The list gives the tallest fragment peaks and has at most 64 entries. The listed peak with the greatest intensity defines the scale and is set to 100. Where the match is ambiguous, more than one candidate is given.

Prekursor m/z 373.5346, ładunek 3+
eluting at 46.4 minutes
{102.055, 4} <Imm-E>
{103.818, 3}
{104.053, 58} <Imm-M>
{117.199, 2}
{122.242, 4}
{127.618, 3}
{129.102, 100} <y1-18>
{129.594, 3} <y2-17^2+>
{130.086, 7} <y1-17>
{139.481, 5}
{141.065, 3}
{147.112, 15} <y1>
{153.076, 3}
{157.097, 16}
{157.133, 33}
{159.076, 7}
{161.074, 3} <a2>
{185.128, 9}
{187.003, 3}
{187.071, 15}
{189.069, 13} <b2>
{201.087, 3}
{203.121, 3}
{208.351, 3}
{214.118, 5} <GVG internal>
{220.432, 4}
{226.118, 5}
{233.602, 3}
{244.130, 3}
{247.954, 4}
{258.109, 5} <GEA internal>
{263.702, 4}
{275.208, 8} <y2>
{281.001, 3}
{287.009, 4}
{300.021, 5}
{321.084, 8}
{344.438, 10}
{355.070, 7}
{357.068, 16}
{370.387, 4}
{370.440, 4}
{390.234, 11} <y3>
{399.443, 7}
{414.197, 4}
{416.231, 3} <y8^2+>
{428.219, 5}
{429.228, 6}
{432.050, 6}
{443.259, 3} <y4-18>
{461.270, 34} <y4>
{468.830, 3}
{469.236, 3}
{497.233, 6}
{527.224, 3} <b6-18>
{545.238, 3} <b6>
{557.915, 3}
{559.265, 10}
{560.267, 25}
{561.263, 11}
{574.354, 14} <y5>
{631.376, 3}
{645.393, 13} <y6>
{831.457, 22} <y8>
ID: MGVGEAIADKK
Conf.: 99%
Modifications: none; Monoisotopic mass: 1117.5801 Da; Explained intensity: 53%; Protein: Large ribosomal subunit protein uL5 (rplE, P62401); Observed mass: 1117.582 Da; Cleavage: one end was not made by the enzyme; Order not shown by the fragments: M1-G2, G4-E5

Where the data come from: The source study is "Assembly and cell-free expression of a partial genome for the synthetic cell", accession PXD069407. Experimental condition: material: cell-free expression reaction (PURE system); time: 16 h at 37 °C; extract: tryptic digest. Proteins were cut into peptides with trypsin. The mass spectrometer used for acquisition was Q Exactive.